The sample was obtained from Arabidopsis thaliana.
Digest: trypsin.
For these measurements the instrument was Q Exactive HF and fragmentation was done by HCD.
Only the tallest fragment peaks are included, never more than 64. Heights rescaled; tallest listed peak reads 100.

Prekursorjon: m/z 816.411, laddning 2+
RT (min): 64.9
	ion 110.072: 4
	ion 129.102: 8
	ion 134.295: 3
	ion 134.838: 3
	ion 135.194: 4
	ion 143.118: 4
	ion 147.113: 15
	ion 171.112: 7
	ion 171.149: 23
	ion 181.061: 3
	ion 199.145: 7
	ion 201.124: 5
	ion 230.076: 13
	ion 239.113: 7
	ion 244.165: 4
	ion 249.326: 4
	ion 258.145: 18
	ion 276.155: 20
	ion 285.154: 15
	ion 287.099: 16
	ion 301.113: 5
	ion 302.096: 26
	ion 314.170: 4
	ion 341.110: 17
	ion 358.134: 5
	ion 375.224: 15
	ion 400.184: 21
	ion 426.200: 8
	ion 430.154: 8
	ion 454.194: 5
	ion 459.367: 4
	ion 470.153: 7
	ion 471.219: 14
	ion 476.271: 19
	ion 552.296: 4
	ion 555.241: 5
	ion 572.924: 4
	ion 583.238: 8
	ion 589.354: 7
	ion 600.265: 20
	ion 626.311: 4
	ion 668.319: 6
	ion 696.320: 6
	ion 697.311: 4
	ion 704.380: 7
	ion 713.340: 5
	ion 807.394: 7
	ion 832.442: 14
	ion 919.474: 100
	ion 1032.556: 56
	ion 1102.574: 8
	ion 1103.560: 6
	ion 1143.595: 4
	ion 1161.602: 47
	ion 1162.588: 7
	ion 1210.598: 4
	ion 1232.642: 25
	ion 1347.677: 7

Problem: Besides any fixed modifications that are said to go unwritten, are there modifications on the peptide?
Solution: None to report.

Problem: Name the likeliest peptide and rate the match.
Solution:
#1 LGNDAEISQDLTVEK (confidence 0.99)

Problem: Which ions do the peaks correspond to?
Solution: 129.10: y1-18, 143.12: a2, 147.11: y1, 171.11: b2, 201.12: IS internal, 230.08: ND internal, 258.15: y2-18, 276.16: y2, 285.15: b3, 287.10: GND internal, 301.11: NDA internal, 314.17: AEI internal, 358.13: GNDA internal, 375.22: y3, 400.18: b4, 430.15: NDAE internal, 454.19: b5-17, 471.22: b5, 476.27: y4, 583.24: b6-17, 589.35: y5, 600.27: b6, 696.32: b7-17, 704.38: y6, 713.34: b7, 807.39: prec-18^2+, 832.44: y7, 919.47: y8, 1032.56: y9, 1143.60: y10-18, 1161.60: y10, 1232.64: y11, 1347.68: y12

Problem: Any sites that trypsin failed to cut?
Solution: None present.